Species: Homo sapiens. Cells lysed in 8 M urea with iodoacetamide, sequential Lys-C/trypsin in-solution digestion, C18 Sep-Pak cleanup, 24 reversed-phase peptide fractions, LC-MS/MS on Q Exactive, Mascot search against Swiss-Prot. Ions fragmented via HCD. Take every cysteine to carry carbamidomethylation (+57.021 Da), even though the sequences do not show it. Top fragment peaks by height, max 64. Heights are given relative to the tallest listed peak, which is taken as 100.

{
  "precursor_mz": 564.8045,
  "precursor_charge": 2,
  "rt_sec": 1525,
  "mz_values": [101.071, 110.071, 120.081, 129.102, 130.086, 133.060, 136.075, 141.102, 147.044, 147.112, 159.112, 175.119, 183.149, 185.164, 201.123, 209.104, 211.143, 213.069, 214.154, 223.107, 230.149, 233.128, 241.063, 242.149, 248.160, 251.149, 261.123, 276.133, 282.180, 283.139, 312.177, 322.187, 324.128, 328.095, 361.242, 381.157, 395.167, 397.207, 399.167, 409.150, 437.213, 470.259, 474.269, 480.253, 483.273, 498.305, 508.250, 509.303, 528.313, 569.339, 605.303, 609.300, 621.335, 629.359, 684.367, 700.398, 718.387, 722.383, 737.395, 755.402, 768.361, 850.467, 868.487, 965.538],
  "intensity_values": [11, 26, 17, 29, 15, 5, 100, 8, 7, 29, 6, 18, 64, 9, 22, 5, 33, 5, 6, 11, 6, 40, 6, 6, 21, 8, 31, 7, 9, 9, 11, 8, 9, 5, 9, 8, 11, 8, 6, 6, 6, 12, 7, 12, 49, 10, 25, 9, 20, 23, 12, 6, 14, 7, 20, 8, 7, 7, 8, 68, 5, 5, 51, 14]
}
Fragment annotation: 147.112 is y1 | 248.160 is y2 | 361.242 is y3 | 498.305 is y4 | 569.339 is y5 | 684.367 is y6 | 755.402 is y7 | 868.487 is y8 | 965.538 is y9 | 483.273 is y9^2 | 261.123 is b2 | 768.361 is b7 | 129.102 is y1-18 | 130.086 is y1-17 | 230.149 is y2-18 | 737.395 is y7-18 | 474.269 is y9-18^2 | 233.128 is a2 | 183.149 is int PL-28 | 209.104 is int AH | 211.143 is int PL | 251.149 is int HL | 282.180 is int PLA | 322.187 is int AHL | 324.128 is int DAH | 395.167 is int ADAH | 397.207 is int PLAD | 437.213 is int DAHL | 605.303 is int PLADAH | 110.071 is imm(H) | 136.075 is imm(Y)
Potential peptides:
  YPLADAHLTK, probability 0.99
Molecular formula: C52H81N13O15
Calculated mass: 1127.5975 Da
Mass error: -2.7 ppm
Explained intensity: 69%
Protein's organism: Homo sapiens
Precursor neutral mass: 1127.594 Da
Stretches of unproven order: none